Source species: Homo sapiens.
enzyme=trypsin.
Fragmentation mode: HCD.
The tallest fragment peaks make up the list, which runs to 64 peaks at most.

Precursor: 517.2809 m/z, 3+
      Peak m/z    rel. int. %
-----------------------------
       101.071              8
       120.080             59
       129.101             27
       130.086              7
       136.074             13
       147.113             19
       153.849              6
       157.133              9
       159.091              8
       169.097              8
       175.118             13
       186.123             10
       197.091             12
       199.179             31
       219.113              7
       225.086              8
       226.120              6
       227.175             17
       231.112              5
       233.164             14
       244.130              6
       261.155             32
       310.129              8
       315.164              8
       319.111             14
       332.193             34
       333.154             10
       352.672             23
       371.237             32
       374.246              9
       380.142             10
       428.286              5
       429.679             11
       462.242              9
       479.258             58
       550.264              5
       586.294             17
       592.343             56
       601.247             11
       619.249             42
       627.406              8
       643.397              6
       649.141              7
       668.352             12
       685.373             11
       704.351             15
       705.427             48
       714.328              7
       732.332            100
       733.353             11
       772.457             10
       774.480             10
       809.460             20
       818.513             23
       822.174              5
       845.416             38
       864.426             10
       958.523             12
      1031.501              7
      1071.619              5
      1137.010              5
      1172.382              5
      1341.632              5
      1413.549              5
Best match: EM(+15.99)RDAIILIFANK (0.99)
Mods: oxidation on M2
Elemental formula: C69H116N18O20S
Precursor mass error: -8.1 ppm
From protein: ADP-ribosylation factor 6 (ARF6, P62330)
Taxon: Homo sapiens
Precursor neutral mass: 1548.821 Da
Residues the ladder does not order: E1-A5
Fragment annotation: 147.113 y1+ +K, 261.155 y2+ +N, 332.193 y3+ +A, 479.258 y4+ +F, 592.343 y5+ +I, 705.427 y6+ +L, 818.513 y7+ +I, 619.249 b5+, 310.129 b5++, 732.332 b6+ +I, 845.416 b7+ +I, 129.101 y1-H2O+, 130.086 y1-NH3+, 244.130 y2-NH3+, 315.164 y3-NH3+, 714.328 b6-H2O+, 199.179 internal II-CO, 219.113 internal FA, 227.175 internal II, 333.154 internal FAN, 120.080 imm. F